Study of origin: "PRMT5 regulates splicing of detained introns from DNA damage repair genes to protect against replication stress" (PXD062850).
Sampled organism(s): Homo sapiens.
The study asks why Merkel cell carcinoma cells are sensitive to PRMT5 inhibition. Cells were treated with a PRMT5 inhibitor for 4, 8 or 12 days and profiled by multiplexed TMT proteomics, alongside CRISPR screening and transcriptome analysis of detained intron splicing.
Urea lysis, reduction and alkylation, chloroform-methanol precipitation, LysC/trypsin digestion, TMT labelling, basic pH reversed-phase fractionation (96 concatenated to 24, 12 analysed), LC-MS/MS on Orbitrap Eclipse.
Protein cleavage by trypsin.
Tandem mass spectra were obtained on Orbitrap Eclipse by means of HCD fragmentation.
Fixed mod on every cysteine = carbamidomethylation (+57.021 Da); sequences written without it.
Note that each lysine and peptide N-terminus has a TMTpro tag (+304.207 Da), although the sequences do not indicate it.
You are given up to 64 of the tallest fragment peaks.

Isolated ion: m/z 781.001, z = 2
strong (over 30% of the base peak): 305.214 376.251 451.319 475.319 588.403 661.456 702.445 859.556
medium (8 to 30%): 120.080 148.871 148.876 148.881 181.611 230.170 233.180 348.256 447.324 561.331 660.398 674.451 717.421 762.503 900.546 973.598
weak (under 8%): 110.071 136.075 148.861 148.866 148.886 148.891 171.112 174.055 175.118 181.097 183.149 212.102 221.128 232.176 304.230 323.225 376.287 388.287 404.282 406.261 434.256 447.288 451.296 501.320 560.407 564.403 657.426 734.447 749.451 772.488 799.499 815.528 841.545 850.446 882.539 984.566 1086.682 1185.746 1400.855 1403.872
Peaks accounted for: 451.319 [y1 +K], 564.403 [y2 +I], 661.456 [y3 +P], 762.503 [y4 +T], 859.556 [y5 +P], 973.598 [y6 +N], 1086.682 [y7 +L], 1185.746 [y8 +V], 376.251 [b1 +A], 475.319 [b2 +V], 588.403 [b3 +L], 702.445 [b4 +N], 799.499 [b5 +P], 900.546 [b6 +T], 841.545 [y5-H2O], 882.539 [b6-H2O], 348.256 [a1], 447.324 [a2], 560.407 [a3], 674.451 [a4], 772.488 [prec-NH3^2], 212.102 [NP internal], 305.214 [intact tag]
Potential peptides: {"AVLNPTPIK": 0.99}
Cleavages seen: 8 of 8 | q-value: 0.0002 | Neutral mass: 1559.987 Da | Residues the ladder does not order: none